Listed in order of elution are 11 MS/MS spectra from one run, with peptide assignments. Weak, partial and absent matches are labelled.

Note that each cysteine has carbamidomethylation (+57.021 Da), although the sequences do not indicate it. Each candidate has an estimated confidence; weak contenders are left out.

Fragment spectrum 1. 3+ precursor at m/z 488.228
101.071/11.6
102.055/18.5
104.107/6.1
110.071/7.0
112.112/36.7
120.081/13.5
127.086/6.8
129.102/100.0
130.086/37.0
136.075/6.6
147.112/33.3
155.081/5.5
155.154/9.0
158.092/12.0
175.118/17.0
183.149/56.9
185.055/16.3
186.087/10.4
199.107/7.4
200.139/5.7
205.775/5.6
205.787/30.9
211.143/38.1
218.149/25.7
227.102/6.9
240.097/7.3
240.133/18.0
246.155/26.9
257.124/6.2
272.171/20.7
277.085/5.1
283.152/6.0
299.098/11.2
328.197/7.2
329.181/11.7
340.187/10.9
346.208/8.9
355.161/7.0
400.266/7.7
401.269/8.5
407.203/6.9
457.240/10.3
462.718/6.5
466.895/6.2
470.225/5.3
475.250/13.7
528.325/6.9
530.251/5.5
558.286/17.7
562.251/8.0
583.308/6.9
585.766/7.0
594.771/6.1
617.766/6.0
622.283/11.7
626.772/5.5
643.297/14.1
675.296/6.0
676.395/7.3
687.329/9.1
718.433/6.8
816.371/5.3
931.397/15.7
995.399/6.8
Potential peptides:
* (+26)-LAEKDEEM(ox)EQAK, leaning
Fragment ions: 101.071 Q immonium; 102.055 E immonium; 112.112 a1; 129.102 y1-H2O; 130.086 y1-NH3; 147.112 y1; 183.149 a2; 200.139 y2-H2O; 211.143 b2; 218.149 y2; 283.152 b5-H2O++; 328.197 y3-H2O; 329.181 y3-NH3; 340.187 b3; 346.208 y3; 457.240 y4-H2O; 466.895 prec-CH4SO+++; 475.250 y4; 530.251 y9-CH4SO++; 558.286 y5-CH4SO; 562.251 y9++; 583.308 b5; 594.771 y10-CH4SO++; 617.766 y10-H2O++; 622.283 y5; 626.772 y10++; 687.329 y6-CH4SO; 816.371 y7-CH4SO; 931.397 y8-CH4SO; 995.399 y8

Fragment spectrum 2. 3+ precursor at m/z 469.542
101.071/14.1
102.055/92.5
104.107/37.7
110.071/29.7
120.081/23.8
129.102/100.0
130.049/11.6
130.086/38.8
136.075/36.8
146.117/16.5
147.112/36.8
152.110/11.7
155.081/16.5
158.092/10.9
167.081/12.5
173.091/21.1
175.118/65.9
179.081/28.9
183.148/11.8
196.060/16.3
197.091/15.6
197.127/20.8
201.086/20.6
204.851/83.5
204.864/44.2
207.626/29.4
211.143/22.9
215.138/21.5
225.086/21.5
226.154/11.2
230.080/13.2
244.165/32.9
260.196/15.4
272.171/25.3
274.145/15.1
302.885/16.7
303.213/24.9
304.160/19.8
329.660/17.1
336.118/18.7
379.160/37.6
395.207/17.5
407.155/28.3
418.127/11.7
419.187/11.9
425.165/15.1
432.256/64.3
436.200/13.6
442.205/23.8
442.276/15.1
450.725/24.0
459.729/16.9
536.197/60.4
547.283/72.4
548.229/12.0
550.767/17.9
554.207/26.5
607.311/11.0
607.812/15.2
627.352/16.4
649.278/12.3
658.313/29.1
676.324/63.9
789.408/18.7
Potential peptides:
* (fo)-EMEAELEDERK, fairly confident
Fragment ions: 102.055 E immonium; 129.102 y1-H2O; 130.049 a1; 130.086 y1-NH3; 147.112 y1; 152.110 y2++; 207.626 y3-H2O++; 274.145 y4++; 303.213 y2; 329.660 y5-H2O++; 395.207 y6++; 418.127 b3; 432.256 y3; 450.725 y7-H2O++; 459.729 y7++; 547.283 y4; 550.767 y9-H2O++; 658.313 y5-H2O; 676.324 y5; 789.408 y6

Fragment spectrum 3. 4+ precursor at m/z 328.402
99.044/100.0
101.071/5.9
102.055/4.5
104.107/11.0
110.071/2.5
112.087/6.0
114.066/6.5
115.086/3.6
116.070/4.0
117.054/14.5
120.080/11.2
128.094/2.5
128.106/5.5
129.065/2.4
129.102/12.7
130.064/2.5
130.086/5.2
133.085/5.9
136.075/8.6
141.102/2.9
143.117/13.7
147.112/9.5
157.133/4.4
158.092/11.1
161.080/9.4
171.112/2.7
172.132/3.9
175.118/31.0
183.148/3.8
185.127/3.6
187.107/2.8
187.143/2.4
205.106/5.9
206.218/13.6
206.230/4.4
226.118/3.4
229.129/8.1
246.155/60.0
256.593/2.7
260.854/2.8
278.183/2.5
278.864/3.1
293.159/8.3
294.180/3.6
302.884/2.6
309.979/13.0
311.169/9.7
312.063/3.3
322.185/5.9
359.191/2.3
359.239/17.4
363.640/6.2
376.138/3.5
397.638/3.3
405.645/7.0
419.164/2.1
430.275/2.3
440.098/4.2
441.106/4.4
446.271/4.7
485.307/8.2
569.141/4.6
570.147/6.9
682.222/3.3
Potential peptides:
* KEEELQAALAR, carrying an iron(III) ion in place of three protons (+52.911 Da) at an undetermined site, fairly confident
Fragment ions: 101.071 Q immonium; 102.055 E immonium; 112.087 R-NH3 immonium; 158.092 y1-NH3; 175.118 y1; 229.129 y2-NH3; 246.155 y2; 359.239 y3; 405.645 b6++; 430.275 y4; 440.098 b3; 569.141 b4; 682.222 b5

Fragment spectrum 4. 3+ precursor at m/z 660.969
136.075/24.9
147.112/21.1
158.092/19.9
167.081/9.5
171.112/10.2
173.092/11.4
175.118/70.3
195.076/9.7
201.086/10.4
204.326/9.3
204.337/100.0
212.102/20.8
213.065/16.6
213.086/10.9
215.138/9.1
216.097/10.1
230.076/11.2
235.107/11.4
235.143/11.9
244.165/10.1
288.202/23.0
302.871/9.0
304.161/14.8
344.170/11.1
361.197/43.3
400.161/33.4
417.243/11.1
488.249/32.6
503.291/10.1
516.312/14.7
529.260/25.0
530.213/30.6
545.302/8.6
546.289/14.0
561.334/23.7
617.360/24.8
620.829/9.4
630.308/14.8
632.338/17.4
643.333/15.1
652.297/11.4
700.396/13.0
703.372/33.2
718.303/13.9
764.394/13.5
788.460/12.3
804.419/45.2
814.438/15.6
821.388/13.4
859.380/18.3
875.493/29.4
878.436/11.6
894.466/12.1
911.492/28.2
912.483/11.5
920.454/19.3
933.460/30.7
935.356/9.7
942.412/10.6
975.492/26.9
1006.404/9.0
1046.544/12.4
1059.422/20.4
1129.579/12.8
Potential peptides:
* (ac)-KM(ox)EDGVGCLETAEEAKR, fairly confident
Fragment ions: 158.092 y1-NH3; 171.112 b1; 175.118 y1; 503.291 y4; 632.338 y5; 703.372 y6; 718.303 b6; 804.419 y7; 933.460 y8; 935.356 b8; 1046.544 y9

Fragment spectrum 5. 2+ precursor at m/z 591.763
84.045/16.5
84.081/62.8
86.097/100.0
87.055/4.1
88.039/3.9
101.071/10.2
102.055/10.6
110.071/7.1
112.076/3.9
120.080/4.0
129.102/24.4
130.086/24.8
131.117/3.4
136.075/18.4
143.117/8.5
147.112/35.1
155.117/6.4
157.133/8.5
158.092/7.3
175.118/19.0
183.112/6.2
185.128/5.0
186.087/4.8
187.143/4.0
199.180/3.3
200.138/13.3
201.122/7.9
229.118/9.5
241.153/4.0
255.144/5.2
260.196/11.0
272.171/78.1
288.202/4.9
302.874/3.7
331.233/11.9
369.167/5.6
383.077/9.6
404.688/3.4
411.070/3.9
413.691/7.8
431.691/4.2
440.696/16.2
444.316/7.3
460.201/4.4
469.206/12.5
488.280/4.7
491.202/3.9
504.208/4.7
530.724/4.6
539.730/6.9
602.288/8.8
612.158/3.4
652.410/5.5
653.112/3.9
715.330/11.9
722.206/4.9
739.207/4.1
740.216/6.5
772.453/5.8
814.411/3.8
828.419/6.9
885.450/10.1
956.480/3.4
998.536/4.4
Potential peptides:
* LDEAEQLALK plus an iron(III) ion in place of three protons (+52.911 Da), site not determined, tentative
* LDEAEQIALK with an iron(III) ion in place of three protons (+52.911 Da) (unlocalised), tentative
Mass alone cannot separate the I and L versions.
Fragment ions (top candidate): 84.045 E-H2O immonium; 84.081 K-NH3 immonium; 86.097 L/I immonium; 88.039 D immonium; 101.071 Q immonium; 102.055 E immonium; 129.102 y1-H2O; 130.086 y1-NH3; 147.112 y1; 201.122 a2; 229.118 b2; 260.196 y2; 331.233 y3; 383.077 a3; 411.070 b3; 444.316 y4; 739.207 b6; 772.453 y7

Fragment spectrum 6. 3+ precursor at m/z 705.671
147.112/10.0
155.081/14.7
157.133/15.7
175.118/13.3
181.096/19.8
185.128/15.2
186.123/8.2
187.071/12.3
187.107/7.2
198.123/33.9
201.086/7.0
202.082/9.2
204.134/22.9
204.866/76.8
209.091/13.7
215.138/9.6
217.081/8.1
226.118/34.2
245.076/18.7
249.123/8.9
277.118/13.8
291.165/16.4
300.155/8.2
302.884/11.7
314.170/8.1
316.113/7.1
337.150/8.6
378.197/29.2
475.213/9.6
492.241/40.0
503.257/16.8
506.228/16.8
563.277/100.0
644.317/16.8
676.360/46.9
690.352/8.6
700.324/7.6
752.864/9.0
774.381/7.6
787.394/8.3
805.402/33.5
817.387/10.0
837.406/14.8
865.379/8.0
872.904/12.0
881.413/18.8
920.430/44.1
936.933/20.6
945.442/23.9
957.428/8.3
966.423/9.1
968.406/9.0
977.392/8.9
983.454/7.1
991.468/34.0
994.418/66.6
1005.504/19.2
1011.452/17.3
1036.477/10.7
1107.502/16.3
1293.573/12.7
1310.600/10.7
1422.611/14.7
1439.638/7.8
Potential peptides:
* (+26)-QAQQERDELADEIANSSGK, tentative
Fragment ions: 147.112 y1; 155.081 b1; 157.133 int(LA-CO); 185.128 int(LA); 186.123 y2-H2O; 187.071 int(AD); 187.107 y2-NH3; 198.123 a2; 202.082 int(NS); 204.134 y2; 209.091 b2-NH3; 217.081 int(DE-CO); 226.118 b2; 245.076 int(DE); 291.165 y3; 300.155 int(LAD); 314.170 int(ELA); 316.113 int(ADE); 337.150 b3-NH3; 378.197 y4; 475.213 y5-NH3; 492.241 y5; 506.228 b8++; 563.277 y6; 676.360 y7; 752.864 y14++; 787.394 y8-H2O; 805.402 y8; 817.387 y15++; 865.379 b7-NH3; 872.904 y16-NH3++; 881.413 y16++; 920.430 y9; 936.933 y17-NH3++; 945.442 y17++; 983.454 a8; 991.468 y10; 994.418 b8-NH3; 1011.452 b8; 1107.502 b9-NH3; 1293.573 b11-NH3; 1310.600 b11; 1422.611 b12-NH3; 1439.638 b12

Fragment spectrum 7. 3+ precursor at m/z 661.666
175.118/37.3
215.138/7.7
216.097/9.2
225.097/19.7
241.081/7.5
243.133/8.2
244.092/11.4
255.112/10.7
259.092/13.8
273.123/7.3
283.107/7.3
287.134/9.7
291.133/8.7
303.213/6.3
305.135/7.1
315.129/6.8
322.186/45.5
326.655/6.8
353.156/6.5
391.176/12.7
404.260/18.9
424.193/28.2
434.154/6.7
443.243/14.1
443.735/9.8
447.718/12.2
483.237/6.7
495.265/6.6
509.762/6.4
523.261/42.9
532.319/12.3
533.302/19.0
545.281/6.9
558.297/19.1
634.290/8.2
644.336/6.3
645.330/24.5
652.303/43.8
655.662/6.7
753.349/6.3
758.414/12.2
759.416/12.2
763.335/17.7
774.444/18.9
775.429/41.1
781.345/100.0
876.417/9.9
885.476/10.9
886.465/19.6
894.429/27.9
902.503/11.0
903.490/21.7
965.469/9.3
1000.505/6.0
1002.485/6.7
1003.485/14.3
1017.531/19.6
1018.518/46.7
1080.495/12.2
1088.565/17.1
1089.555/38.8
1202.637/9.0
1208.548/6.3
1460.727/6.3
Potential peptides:
* HSQAVEELADQLEQ(deam)TKR, fairly confident
Fragment ions: 175.118 y1; 215.138 int(EL-CO); 216.097 int(SQ); 225.097 b2; 241.081 int(EE-H2O); 243.133 int(EL); 244.092 int(DQ); 259.092 int(EE); 287.134 int(SQA); 303.213 y2; 315.129 int(ADQ); 326.655 b6++; 353.156 b3; 391.176 b7++; 404.260 y3; 424.193 b4; 443.243 y7-H2O++; 443.735 y7-NH3++; 447.718 b8++; 483.237 b9++; 495.265 a5; 509.762 y8++; 523.261 b5; 533.302 y4; 545.281 y9++; 634.290 b6-H2O; 644.336 y5-H2O; 652.303 b6; 655.662 prec-H2O+++; 753.349 a7; 763.335 b7-H2O; 775.429 y6; 781.345 b7; 876.417 b8-H2O; 885.476 y7-H2O; 886.465 y7-NH3; 894.429 b8; 903.490 y7; 965.469 b9; 1000.505 y8-H2O; 1018.518 y8; 1080.495 b10; 1089.555 y9; 1202.637 y10; 1208.548 b11; 1460.727 y12

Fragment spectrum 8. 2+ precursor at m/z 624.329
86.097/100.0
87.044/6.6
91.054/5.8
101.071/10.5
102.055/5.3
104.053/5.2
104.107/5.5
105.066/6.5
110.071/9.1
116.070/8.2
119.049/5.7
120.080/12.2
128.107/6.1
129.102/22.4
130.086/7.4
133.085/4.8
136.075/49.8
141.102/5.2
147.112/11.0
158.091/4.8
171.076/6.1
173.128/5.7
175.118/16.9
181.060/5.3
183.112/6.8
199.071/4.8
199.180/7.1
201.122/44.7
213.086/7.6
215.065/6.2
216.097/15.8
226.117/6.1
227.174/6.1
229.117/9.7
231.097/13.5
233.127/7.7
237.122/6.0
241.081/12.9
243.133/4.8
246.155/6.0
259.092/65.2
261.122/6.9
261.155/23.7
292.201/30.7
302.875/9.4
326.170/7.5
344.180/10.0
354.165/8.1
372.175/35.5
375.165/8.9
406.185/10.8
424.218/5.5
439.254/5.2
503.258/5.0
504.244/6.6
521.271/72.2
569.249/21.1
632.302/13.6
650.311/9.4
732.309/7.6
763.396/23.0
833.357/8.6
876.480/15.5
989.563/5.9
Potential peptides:
* (ac)-TDLLLEPYNK, fairly confident
Fragment ions: 86.097 L/I immonium; 102.055 E immonium; 116.070 a1; 129.102 y1-H2O; 130.086 y1-NH3; 136.075 Y immonium; 147.112 y1; 199.180 int(LL-CO); 201.122 int(DL-CO); 227.174 int(LL); 229.117 int(DL); 231.097 a2; 233.127 int(PY-CO); 241.081 b2-H2O; 243.133 int(LE); 259.092 b2; 261.122 int(PY); 261.155 y2; 344.180 a3; 354.165 b3-H2O; 372.175 b3; 375.165 int(PYN); 424.218 y3; 503.258 y4-H2O; 504.244 y4-NH3; 521.271 y4; 632.302 y5-H2O; 650.311 y5; 763.396 y6; 876.480 y7; 989.563 y8

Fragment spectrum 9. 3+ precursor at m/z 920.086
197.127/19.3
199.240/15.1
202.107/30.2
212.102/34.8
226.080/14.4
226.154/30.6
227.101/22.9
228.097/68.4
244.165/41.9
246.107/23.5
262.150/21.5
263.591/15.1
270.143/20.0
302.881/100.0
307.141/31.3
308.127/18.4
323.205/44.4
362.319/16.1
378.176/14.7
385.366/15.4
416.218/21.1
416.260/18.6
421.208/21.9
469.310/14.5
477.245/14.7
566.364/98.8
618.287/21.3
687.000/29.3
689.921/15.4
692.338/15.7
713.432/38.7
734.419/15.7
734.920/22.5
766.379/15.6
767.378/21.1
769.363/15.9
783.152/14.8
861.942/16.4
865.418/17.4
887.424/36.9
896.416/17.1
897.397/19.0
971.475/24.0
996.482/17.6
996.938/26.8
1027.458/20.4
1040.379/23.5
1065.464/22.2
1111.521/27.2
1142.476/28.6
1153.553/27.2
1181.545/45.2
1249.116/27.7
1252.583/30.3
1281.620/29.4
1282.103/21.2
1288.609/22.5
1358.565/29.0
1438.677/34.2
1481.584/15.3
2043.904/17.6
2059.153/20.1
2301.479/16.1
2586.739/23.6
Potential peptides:
* SSAAQAIHPGYGFLSEN(deam)MEFAELCK, fairly confident
Fragment ions: 202.107 y3-NH3++; 228.097 b3-H2O; 246.107 b3; 307.141 y2; 692.338 b14-NH3++; 766.379 b8; 767.378 y6; 896.416 y7; 996.938 y17++; 1027.458 y8; 1065.464 y18++; 1142.476 y9; 1358.565 y11

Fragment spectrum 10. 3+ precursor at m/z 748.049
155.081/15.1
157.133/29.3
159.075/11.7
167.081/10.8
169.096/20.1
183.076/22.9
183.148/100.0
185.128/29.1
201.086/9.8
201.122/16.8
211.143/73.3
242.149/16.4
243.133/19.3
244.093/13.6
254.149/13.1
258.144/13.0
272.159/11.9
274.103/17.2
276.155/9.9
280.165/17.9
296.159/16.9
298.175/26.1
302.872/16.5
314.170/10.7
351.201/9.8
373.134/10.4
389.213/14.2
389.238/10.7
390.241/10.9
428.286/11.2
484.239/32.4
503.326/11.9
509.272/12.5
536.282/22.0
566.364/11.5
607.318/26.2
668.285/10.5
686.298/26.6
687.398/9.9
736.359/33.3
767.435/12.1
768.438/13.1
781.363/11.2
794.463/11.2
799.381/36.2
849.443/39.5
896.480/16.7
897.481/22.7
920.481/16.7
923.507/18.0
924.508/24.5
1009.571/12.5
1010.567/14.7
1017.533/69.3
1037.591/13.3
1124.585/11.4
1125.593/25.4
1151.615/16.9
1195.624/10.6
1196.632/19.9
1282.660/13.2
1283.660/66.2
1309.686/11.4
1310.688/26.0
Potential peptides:
* (ac)-GTLEDQIIQANPALEAFGNAK, fairly confident
Fragment ions: 183.076 b2-H2O; 201.086 b2; 201.122 y2-NH3; 296.159 b3-H2O; 314.170 b3; 373.134 int(EDQ); 389.213 y4; 509.272 y10++; 536.282 y5; 607.318 y6; 668.285 b6-H2O; 686.298 b6; 736.359 y7; 781.363 b7-H2O; 799.381 b7; 849.443 y8; 920.481 y9; 1017.533 y10

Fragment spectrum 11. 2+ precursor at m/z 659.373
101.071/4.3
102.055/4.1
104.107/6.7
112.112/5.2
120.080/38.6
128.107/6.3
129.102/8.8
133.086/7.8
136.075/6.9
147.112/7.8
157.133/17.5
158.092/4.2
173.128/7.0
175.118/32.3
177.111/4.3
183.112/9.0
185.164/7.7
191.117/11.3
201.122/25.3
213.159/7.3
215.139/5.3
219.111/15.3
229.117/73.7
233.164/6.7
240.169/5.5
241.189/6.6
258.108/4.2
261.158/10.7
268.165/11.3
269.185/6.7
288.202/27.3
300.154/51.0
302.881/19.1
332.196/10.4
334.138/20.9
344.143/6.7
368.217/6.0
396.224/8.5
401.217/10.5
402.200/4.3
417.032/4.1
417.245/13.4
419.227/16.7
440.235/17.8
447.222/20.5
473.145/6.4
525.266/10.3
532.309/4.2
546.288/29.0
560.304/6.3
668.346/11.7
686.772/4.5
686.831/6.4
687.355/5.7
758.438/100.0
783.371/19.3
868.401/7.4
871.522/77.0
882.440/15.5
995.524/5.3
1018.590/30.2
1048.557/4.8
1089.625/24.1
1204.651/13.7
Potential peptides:
* LDAFLVLEQ(deam)LR, confident
Fragment ions: 102.055 E immonium; 120.080 F immonium; 158.092 y1-NH3; 175.118 y1; 185.164 int(LV-CO); 191.117 int(AF-CO); 201.122 a2; 213.159 int(LV); 219.111 int(AF); 229.117 b2; 233.164 int(FL-CO); 261.158 int(FL); 288.202 y2; 300.154 b3; 332.196 int(AFL); 334.138 int(DAF); 417.245 y3; 419.227 a4; 447.222 b4; 532.309 a5; 546.288 y4; 560.304 b5; 758.438 y6; 871.522 y7; 1018.590 y8; 1089.625 y9; 1204.651 y10

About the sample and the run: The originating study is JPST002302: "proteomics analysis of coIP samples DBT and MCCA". The sample is from Mus musculus. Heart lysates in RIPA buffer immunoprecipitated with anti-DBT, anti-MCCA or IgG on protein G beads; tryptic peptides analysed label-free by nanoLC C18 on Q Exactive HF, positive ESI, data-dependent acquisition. Experimental condition: genotype: wild type; treatment: anti-MCCA antibody pull-down. The proteins had been digested by trypsin. The fragments were produced by HCD.